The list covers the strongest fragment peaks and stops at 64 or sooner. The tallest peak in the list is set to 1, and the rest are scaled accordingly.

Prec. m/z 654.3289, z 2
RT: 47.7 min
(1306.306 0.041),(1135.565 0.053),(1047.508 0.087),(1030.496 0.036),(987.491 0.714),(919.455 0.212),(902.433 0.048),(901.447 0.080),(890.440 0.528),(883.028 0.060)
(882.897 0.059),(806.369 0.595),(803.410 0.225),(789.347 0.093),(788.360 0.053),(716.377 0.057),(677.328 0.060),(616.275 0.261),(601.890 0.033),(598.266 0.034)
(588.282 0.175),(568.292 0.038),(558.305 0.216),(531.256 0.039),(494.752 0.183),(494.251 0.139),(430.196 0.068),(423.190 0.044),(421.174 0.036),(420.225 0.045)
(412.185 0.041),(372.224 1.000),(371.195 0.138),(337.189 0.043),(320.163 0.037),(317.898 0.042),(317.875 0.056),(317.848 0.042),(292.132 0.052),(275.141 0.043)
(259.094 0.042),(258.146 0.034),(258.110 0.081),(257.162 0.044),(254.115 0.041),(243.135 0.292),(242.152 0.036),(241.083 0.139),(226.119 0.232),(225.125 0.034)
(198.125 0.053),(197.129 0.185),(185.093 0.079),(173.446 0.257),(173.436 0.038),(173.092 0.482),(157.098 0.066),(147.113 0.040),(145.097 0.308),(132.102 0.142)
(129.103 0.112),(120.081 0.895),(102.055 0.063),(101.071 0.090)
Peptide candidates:
- KQYQEEIQEL, near certain
Formula: C57H90N14O21 | Explained intensity: 22% | Backbone bonds with an ion: 7 of 9 | Order not shown by the fragments: K1-Q2, Q4-E5
Marked peaks: 101.07 -> Q immonium, 102.06 -> E immonium, 132.10 -> y1, 243.14 -> y2-H2O, 257.16 -> b2, 371.20 -> y3-H2O, 420.23 -> b3, 421.17 -> internal-YQE, 531.26 -> b4-NH3, 677.33 -> b5, 788.36 -> b6-H2O, 789.35 -> b6-NH3, 806.37 -> b6, 901.45 -> b7-H2O, 902.43 -> b7-NH3, 919.46 -> b7, 1030.50 -> b8-NH3, 1047.51 -> b8

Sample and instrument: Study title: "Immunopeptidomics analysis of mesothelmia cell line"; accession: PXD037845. The origin of the sample is Homo sapiens. These peptides were analyzed without prior protease digestion. The measurements were made on Orbitrap Fusion.